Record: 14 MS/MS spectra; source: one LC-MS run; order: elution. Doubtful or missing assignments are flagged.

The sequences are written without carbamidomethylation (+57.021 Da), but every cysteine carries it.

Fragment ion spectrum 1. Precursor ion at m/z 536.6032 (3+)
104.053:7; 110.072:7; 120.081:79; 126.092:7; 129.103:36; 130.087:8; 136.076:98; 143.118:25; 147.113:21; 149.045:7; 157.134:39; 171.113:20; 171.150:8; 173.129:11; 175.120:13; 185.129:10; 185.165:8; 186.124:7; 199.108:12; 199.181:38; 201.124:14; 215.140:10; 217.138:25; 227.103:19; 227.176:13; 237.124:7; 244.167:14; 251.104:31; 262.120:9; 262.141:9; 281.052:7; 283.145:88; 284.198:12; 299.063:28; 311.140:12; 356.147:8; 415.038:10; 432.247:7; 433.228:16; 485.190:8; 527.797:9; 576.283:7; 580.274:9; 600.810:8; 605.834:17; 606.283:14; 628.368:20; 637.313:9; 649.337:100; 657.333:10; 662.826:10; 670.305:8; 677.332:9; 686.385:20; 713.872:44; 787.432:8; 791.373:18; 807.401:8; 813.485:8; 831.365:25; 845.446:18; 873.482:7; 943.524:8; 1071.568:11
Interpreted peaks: y1 (147.113), y2 (262.141), y4 (432.247), y6 (628.368), y8 (813.485), y10 (1071.568), y11^2 (600.810), y12^2 (649.337), y12^3 (433.228), b2 (311.140), y1-H2O (129.103), y1-NH3 (130.087), b10-NH3^2 (580.274), a2 (283.145), internal PEE (356.147), internal PEEE (485.190), internal PEEEGK (670.305), immonium F (120.081), immonium Y (136.076)
Peptide call: FYPEEEGKPVGIDK
Assignment confidence: almost certain, 99%
Other possibilities: nothing close
Modified residues: none
Chemical formula: C74H110N16O24
Intensity explained: 46%

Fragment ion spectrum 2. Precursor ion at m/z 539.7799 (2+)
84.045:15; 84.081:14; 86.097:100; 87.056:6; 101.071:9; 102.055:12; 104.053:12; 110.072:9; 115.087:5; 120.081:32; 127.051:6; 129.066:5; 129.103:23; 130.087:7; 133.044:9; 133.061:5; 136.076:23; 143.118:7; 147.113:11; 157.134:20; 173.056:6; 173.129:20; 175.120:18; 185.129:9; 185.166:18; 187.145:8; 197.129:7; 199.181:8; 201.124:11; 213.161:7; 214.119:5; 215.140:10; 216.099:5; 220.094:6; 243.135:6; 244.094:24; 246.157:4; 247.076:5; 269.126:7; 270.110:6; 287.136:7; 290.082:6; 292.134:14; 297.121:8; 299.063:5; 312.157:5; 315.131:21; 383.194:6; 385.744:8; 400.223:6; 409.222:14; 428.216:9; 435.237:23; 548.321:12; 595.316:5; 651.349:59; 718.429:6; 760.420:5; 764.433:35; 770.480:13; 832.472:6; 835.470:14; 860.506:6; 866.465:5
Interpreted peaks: y1 (175.120), y2 (246.157), y3 (409.222), y5 (651.349), y6 (764.433), y7 (835.470), b2 (173.056), b3 (244.094), b4 (315.131), b5 (428.216), b4-H2O (297.121), a3 (216.099), a4 (287.136), a5 (400.223), internal AL-CO (157.134), internal AL (185.129), internal LE-CO (215.140), internal LE (243.135), immonium E-H2O (84.045), immonium L/I (86.097), immonium E (102.055), immonium Y (136.076)
Peptide call: GDAALLEYAR
Assignment confidence: almost certain, 99%
Other possibilities: nothing close
Modified residues: none
Chemical formula: C47H75N13O16
Intensity explained: 52%

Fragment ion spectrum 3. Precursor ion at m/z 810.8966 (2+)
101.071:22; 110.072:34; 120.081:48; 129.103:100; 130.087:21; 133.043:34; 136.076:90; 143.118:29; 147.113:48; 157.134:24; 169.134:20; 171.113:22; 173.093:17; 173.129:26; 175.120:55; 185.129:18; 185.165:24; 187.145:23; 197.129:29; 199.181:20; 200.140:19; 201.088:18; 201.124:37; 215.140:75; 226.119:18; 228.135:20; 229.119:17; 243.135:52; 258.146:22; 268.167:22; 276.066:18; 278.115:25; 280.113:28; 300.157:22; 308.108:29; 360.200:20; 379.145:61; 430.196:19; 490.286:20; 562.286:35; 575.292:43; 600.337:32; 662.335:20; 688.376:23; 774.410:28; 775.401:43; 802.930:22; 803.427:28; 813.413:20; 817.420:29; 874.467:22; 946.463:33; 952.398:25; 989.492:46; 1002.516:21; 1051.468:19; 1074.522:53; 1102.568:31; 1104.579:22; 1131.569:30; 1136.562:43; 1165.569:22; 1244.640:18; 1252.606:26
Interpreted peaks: y1 (147.113), y5 (562.286), y7 (775.401), y8 (874.467), y9 (989.492), y10 (1136.562), b2 (243.135), b3 (300.157), y1-H2O (129.103), y1-NH3 (130.087), a2 (215.140), immonium Q (101.071), immonium F (120.081)
Peptide call: IEGNAFDVNVAEQSK
Assignment confidence: almost certain, 99%
Other possibilities: nothing close
Modified residues: none
Chemical formula: C69H109N19O26
Intensity explained: 29%

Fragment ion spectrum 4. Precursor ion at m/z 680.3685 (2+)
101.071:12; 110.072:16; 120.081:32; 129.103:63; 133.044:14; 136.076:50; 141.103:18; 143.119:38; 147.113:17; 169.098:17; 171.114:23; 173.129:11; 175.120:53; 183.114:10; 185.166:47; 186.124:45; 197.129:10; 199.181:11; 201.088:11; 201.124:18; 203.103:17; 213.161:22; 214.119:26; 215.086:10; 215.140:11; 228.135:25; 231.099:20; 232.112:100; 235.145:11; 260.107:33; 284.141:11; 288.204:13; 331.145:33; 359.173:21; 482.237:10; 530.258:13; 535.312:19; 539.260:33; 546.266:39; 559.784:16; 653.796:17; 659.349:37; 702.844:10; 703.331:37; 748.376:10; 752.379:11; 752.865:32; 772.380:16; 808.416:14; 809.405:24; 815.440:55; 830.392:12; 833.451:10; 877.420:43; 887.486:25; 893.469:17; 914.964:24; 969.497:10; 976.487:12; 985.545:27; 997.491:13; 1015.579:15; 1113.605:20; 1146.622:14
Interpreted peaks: y1 (175.120), y2 (288.204), y7 (887.486), y8 (1015.579), y9 (1146.622), b2 (214.119), a2 (186.124)
Peptide call: NVMKDELIEIR
Assignment confidence: highly likely, 90%
Other possibilities: nothing close
Modified residues: none
Chemical formula: C58H102N16O19S
Intensity explained: 13%

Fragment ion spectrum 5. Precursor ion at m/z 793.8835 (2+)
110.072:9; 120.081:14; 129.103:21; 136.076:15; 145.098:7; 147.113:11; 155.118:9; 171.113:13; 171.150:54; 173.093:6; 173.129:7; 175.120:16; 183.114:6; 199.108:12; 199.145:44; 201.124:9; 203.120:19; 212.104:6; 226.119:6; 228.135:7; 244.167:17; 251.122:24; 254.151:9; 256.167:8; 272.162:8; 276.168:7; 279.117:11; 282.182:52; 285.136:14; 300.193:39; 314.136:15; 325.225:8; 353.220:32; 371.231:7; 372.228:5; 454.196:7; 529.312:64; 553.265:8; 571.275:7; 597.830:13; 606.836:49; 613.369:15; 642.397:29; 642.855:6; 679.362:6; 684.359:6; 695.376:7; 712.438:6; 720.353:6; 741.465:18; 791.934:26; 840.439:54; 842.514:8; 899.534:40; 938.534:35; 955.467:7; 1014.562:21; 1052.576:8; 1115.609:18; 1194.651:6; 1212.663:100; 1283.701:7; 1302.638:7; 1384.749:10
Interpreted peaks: y1 (175.120), y11 (1302.638), y12^2 (720.353), b2 (285.136), immonium H (110.072), immonium F (120.081)
Peptide call: FHDGETITVEPWR
Assignment confidence: highly likely, 90%
Other possibilities: nothing close
Modified residues: none
Chemical formula: C72H103N19O22
Intensity explained: 6%

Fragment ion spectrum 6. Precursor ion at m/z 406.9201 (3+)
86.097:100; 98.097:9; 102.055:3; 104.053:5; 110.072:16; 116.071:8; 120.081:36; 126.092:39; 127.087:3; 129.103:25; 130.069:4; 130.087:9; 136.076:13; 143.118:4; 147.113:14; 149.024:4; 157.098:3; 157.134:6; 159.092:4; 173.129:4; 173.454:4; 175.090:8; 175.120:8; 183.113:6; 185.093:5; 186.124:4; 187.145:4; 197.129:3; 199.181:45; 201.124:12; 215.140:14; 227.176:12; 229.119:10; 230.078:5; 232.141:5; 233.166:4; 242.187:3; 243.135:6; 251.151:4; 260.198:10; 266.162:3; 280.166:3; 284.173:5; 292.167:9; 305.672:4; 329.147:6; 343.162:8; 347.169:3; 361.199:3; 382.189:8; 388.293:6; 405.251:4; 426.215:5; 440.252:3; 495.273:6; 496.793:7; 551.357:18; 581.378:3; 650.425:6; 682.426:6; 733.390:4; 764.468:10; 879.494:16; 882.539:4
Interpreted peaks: y1 (147.113), y2 (260.198), y3 (388.293), y4 (551.357), y5 (650.425), y6 (764.468), y7 (879.494), y7^2 (440.252), y8^2 (496.793), b2 (227.176), y1-H2O (129.103), y1-NH3 (130.087), y2-H2O (242.187), a2 (199.181), internal LD-CO (201.124), internal LD (229.119), internal DN (230.078), internal YK (292.167), internal DNV (329.147), internal LDN (343.162), internal YKI (405.251), immonium L/I (86.097), immonium Y (136.076)
Peptide call: LLLDNVYKIK
Assignment confidence: almost certain, 99%
Other possibilities: nothing close
Modified residues: none
Chemical formula: C58H99N13O15
Intensity explained: 55%

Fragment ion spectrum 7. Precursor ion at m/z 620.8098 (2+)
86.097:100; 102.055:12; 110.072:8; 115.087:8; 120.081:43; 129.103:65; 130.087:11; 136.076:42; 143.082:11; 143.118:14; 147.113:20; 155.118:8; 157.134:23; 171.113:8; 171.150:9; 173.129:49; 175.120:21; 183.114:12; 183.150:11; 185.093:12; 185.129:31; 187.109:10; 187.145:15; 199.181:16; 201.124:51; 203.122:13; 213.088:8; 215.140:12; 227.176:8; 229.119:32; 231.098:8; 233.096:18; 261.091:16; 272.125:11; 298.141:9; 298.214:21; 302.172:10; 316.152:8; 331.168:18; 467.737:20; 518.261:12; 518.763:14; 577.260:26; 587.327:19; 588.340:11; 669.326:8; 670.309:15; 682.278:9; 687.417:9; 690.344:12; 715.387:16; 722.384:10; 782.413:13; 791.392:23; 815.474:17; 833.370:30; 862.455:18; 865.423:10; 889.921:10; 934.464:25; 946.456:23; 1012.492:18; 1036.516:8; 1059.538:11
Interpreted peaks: y1 (147.113), y5 (669.326), y6 (782.413), y8 (1012.492), b2 (229.119), y1-H2O (129.103), y1-NH3 (130.087), a2 (201.124), a3 (302.172), immonium L/I (86.097), immonium E (102.055), immonium Y (136.076)
Peptide call: IDTELVEMYK
Assignment confidence: highly likely, 90%
Other possibilities: nothing close
Modified residues: none
Chemical formula: C55H89N11O19S
Intensity explained: 32%

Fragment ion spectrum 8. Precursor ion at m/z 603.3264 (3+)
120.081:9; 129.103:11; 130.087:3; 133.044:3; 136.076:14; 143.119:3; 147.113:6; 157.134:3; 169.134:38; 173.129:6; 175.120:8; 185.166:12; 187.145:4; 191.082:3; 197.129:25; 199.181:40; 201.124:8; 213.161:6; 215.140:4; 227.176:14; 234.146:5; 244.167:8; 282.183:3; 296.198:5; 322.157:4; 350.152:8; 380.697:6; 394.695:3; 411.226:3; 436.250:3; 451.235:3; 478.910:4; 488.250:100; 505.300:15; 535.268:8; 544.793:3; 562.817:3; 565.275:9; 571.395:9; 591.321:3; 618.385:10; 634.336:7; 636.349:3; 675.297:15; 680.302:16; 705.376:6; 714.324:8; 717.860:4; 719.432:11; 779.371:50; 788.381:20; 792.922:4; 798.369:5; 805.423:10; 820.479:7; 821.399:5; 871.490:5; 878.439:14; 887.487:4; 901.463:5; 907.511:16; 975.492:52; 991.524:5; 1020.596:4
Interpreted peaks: y1 (147.113), y2 (234.146), y5 (505.300), y6 (618.385), y7 (719.432), y8 (820.479), y9 (907.511), y10 (1020.596), b6 (675.297), b7 (788.381), b7^2 (394.695), b8 (901.463), b8^2 (451.235), y1-H2O (129.103), y1-NH3 (130.087)
Peptide call: SSEKNELLSTTLGTLSK
Assignment confidence: almost certain, 99%
Other possibilities: nothing close
Modified residues: none
Chemical formula: C76H134N20O30
Intensity explained: 19%

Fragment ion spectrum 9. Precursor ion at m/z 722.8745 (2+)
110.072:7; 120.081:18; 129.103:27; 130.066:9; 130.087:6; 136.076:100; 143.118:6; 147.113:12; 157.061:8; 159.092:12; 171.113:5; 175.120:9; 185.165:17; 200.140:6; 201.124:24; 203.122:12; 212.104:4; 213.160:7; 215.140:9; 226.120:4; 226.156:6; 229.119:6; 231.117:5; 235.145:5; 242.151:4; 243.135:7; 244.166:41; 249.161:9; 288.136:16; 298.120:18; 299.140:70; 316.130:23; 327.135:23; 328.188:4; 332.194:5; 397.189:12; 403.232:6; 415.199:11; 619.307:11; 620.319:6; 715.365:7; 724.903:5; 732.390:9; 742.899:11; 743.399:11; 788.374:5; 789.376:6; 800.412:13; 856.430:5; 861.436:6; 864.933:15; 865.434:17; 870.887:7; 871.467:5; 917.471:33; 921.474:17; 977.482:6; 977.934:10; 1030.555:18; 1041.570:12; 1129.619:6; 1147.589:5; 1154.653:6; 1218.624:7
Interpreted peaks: y1 (147.113), y3 (332.194), y4 (403.232), y6 (619.307), y7 (732.390), y9 (917.471), y10 (1030.555), y11 (1129.619), b2 (316.130), b3 (415.199), y1-H2O (129.103), y1-NH3 (130.087), y2-H2O (200.140), y2-NH3 (201.124), y7-NH3 (715.365), b2-H2O (298.120), b3-H2O (397.189), a2 (288.136), immonium W (159.092)
Peptide call: EWVLGQLSEANAK
Assignment confidence: almost certain, 99%
Other possibilities: nothing close
Modified residues: none
Chemical formula: C64H101N17O21
Intensity explained: 32%

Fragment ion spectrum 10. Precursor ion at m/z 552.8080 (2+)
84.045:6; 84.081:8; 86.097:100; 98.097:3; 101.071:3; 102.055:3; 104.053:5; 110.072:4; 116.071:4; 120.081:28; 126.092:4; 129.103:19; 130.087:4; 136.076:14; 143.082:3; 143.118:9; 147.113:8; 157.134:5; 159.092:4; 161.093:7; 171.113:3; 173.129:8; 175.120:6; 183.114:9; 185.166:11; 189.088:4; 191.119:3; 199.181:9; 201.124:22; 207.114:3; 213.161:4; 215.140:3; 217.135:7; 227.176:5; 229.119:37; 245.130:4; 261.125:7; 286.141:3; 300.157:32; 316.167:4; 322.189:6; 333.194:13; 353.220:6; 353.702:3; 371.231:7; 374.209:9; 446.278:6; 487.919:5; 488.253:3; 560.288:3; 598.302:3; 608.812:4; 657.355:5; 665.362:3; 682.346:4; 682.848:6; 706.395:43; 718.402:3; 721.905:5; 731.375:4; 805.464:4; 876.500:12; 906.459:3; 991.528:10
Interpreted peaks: y1 (147.113), y2 (333.194), y3 (446.278), y5 (706.395), y5^2 (353.702), y6 (805.464), y7 (876.500), y8 (991.528), b2 (229.119), b3 (300.157), y1-H2O (129.103), y1-NH3 (130.087), y2-NH3 (316.167), a2 (201.124), internal AV-CO (143.118), internal AV (171.113), internal PY (261.125), internal DAV (286.141), internal PYI (374.209), internal PYIW (560.288), immonium K-NH3 (84.081), immonium L/I (86.097), immonium Y (136.076), immonium W (159.092)
Peptide call: IDAVPYIWK
Assignment confidence: almost certain, 99%
Other possibilities: nothing close
Modified residues: none
Chemical formula: C55H81N11O13
Intensity explained: 64%

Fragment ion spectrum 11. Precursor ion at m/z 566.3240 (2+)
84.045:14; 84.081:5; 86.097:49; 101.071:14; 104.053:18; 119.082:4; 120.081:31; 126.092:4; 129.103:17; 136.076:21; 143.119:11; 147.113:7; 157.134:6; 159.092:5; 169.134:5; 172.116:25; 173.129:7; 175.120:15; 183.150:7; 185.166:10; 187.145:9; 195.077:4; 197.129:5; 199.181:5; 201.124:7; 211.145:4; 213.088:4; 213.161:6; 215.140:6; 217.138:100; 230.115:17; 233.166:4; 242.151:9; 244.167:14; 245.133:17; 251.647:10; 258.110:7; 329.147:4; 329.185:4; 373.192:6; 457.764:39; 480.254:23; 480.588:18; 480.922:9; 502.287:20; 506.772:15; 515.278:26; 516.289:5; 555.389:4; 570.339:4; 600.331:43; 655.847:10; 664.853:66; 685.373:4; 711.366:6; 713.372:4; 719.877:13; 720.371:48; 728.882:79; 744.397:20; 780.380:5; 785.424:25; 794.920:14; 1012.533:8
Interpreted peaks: y1 (147.113), y2 (244.167), y5 (555.389), y1-H2O (129.103), immonium K-NH3 (84.081), immonium L/I (86.097), immonium F (120.081)
Peptide call: DSFNIVVIPK
Assignment confidence: highly likely, 90%
Other possibilities: nothing close
Modified residues: none
Chemical formula: C53H86N12O15
Intensity explained: 12%

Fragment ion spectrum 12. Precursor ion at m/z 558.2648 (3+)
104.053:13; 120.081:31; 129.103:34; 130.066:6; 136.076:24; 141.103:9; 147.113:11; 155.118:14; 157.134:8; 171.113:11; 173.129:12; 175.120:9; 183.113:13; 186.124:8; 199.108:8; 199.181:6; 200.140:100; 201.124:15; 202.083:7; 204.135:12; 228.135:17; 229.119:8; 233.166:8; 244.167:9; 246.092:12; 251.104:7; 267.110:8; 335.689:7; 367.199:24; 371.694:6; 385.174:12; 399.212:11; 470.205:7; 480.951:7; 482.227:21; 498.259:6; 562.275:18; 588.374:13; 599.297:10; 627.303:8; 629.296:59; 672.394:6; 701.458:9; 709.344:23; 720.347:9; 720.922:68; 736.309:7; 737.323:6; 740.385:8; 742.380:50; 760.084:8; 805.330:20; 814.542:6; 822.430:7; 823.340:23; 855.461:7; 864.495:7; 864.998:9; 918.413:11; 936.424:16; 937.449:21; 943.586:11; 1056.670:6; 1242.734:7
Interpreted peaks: y1 (175.120), y3 (399.212), y4 (562.275), y5 (709.344), y6 (822.430), y7 (937.449), b2 (246.092), immonium M (104.053), immonium F (120.081), immonium Y (136.076)
Peptide call: MNLDYVDIFYSHR
Assignment confidence: almost certain, 99%
Other possibilities: nothing close
Modified residues: none
Chemical formula: C76H109N19O22S
Intensity explained: 17%

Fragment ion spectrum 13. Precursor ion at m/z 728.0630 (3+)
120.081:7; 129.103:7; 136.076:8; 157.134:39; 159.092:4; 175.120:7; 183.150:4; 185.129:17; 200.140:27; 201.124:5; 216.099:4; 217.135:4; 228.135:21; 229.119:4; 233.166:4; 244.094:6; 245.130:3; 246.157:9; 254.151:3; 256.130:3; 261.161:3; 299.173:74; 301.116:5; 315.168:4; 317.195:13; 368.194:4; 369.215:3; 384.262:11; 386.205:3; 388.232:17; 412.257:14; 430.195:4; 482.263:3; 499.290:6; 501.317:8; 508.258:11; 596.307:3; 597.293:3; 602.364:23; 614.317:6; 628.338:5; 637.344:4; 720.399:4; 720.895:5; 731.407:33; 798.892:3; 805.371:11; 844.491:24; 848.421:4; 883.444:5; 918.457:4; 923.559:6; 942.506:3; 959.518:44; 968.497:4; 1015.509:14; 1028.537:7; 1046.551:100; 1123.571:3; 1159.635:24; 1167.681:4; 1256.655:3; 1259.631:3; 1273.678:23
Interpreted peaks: y1 (175.120), y2 (246.157), y7 (805.371), y8 (918.457), y9 (1015.509), y9^2 (508.258), y11 (1259.631), b9 (923.559), b11 (1167.681), immonium F (120.081)
Peptide call: LKPVGEISVPFPISDIDEAR
Assignment confidence: highly likely, 90%
Other possibilities: nothing close
Modified residues: none
Chemical formula: C99H160N24O31
Intensity explained: 10%

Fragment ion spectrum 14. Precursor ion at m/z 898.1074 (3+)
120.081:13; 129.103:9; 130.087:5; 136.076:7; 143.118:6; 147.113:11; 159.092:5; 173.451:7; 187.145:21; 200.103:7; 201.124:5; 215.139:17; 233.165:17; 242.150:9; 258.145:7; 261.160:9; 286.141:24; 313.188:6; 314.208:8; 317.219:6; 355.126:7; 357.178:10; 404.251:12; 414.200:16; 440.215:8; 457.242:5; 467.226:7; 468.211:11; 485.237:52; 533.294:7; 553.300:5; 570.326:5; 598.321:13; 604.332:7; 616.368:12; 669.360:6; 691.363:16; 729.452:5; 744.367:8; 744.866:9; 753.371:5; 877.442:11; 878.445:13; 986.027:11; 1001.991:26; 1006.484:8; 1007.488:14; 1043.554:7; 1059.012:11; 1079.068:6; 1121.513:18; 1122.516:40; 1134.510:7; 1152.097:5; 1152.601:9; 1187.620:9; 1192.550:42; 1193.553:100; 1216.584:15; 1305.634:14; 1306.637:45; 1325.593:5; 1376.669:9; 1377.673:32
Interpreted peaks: y1 (147.113), y18^2 (1001.991), y19^2 (1059.012), y22^2 (1216.584), b2 (261.160), y1-H2O (129.103), y1-NH3 (130.087), a2 (233.165), immonium F (120.081)
Peptide call: LFSVENPSAEEGDFRDLLNPDSLK
Assignment confidence: about even, 60%
Other possibilities: none of these, about even, 40%

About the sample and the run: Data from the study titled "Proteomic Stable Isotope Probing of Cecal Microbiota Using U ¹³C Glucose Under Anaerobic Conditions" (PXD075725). Experimental condition: organism: mouse cecal microbiota; treatment: 100% U-13C glucose labelling; medium: deoxygenated M9 medium with 0.3 g/L sodium thioglycolate; setting: anaerobic incubation. The protease here was trypsin. Fragmentation: HCD; instrument: Orbitrap Fusion Lumos.